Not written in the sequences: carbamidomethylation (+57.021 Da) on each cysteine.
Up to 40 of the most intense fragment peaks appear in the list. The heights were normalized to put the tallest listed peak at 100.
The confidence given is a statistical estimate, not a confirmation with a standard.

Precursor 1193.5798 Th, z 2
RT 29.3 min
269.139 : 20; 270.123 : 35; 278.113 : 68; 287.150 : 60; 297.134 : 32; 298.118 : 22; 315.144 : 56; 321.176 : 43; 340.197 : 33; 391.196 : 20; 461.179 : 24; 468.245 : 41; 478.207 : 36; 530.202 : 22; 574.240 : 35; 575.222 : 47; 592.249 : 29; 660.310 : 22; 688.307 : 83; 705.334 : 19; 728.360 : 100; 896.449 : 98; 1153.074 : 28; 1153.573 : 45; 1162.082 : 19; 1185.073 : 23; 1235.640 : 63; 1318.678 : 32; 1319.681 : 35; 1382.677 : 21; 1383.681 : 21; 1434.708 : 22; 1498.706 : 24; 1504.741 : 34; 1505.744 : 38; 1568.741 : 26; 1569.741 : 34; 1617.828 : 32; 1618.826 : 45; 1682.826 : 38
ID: QWYNILADM[+15.9949]PNKPAPYFSSK
Certainty: 0.99
Could also be: -
Mods: oxidation on M9 | Elemental formula: C111H160N26O31S | Monoisotopic mass: 2385.1464 Da | Precursor mass error: -0.5 ppm | Cleavages seen: 11 of 19 | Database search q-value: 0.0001 | Source protein: Tryptophan synthase beta chain (trpB, A3DER4) | Protein positions: 19-38 | Observed mass: 2385.145 Da | Order not fixed by the main ion series: Q1-W2, A7-D8, P10-K12, P13-A14, P15-Y16, S18-K20
Explained peaks:
269.139 : 20 "n/a"; 270.123 : 35 "n/a"; 278.113 : 68 "YN internal"; 287.150 : 60 "a2"; 297.134 : 32 "b2-H2O"; 298.118 : 22 "b2-NH3"; 315.144 : 56 "b2"; 321.176 : 43 "y3"; 340.197 : 33 "PNK internal"; 391.196 : 20 "YNI internal"; 461.179 : 24 "b3-NH3"; 468.245 : 41 "y4"; 478.207 : 36 "b3"; 530.202 : 22 "n/a"; 574.240 : 35 "b4-H2O"; 575.222 : 47 "b4-NH3"; 592.249 : 29 "b4"; 660.310 : 22 "n/a"; 688.307 : 83 "b5-NH3"; 705.334 : 19 "b5"; 728.360 : 100 "y6"; 896.449 : 98 "y8"; 1153.074 : 28 "n/a"; 1153.573 : 45 "n/a"; 1162.082 : 19 "n/a"; 1185.073 : 23 "precursor-NH3++"; 1235.640 : 63 "y11"; 1318.678 : 32 "y12-CH4SO"; 1319.681 : 35 "y12-CH4SO isotope"; 1382.677 : 21 "y12"; 1383.681 : 21 "y12 isotope"; 1434.708 : 22 "n/a"; 1498.706 : 24 "n/a"; 1504.741 : 34 "y14-CH4SO"; 1505.744 : 38 "y14-CH4SO isotope"; 1568.741 : 26 "y14"; 1569.741 : 34 "b13-H2O"; 1617.828 : 32 "y15-CH4SO"; 1618.826 : 45 "y15-CH4SO isotope"; 1682.826 : 38 "n/a"

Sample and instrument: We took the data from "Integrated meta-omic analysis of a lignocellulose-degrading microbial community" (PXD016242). Protease: trypsin. The fragmentation method was HCD, and the measurements were made on Q Exactive.